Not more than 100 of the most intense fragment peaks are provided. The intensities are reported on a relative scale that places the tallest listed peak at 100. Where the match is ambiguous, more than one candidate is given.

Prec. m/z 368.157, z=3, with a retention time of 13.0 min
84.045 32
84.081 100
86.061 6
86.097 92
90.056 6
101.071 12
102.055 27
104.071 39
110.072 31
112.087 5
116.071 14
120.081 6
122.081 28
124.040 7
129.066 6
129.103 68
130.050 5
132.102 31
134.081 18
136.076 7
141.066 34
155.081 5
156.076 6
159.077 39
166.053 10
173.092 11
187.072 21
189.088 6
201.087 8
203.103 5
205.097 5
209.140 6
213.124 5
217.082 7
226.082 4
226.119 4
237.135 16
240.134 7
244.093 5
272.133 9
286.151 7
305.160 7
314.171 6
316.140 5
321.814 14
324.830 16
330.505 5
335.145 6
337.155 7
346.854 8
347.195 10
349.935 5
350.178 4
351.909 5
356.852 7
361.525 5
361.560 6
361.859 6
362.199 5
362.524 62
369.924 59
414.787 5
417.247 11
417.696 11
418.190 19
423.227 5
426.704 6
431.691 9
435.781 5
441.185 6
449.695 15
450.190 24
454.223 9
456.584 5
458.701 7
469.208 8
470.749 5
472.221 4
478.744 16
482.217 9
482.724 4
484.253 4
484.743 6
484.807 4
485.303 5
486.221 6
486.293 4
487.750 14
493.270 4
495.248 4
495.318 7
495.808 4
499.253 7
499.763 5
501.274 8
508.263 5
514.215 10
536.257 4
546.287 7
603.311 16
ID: GEQDHRVDM[+15.9949], tentative; or GFGGGGYGGGYGP, doubtful
Peak assignments for the first candidate: 166.053 [y1+], 536.257 [y4+], 337.155 [y5++], 458.701 [y7++], 187.072 [b2+], 469.208 [b8++], 217.082 [y2-CH4SO+], 305.160 [y5-CH4SO++], 426.704 [y7-CH4SO++], 449.695 [y7-H2O++], 450.190 [y7-NH3++], 514.215 [y8-H2O++], 159.077 [a2+], 84.045 [immonium E-H2O], 101.071 [immonium Q], 102.055 [immonium E], 110.072 [immonium H], 112.087 [immonium R-NH3]

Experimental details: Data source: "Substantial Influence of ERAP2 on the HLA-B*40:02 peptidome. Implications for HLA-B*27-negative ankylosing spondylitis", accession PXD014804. Species sampled: Homo sapiens. Sample details: strain: HMy2.C1R transfected with HLA-B*40:02; material: B lymphoblastoid cells; extract: HLA class I-bound peptides (W6/32 immunoaffinity, acid elution). A protease was not used on the sample before the peptides were measured. Instrument and fragmentation method: Q Exactive, HCD.